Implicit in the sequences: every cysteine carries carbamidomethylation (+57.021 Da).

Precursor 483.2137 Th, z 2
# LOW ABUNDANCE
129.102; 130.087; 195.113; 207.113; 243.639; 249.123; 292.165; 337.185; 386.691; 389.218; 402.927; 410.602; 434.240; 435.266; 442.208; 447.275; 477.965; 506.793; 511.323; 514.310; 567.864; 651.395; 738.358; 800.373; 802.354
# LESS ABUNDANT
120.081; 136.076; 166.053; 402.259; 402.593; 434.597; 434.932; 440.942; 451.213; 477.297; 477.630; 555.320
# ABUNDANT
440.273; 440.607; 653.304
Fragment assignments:
120.081 Imm-F
136.076 Imm-Y
166.053 y1
207.113 a2
249.123 y2-64
451.213 p-64^2
653.304 b5
738.358 y6-64
800.373 b6
802.354 y6
Likeliest peptide: YARFDFM(+15.99), 95%
Mods: oxidation on M7; Molecular formula: C45H60N10O12S; Precursor error: +1.6 ppm; Intensity explained: 32%; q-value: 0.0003; Measured neutral mass: 964.413 Da; Residues whose order the peaks leave open: A2-D5

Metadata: The peptides come from proteins digested with trypsin. The fragmentation method was HCD, and the measurements were made on Orbitrap Exploris 480.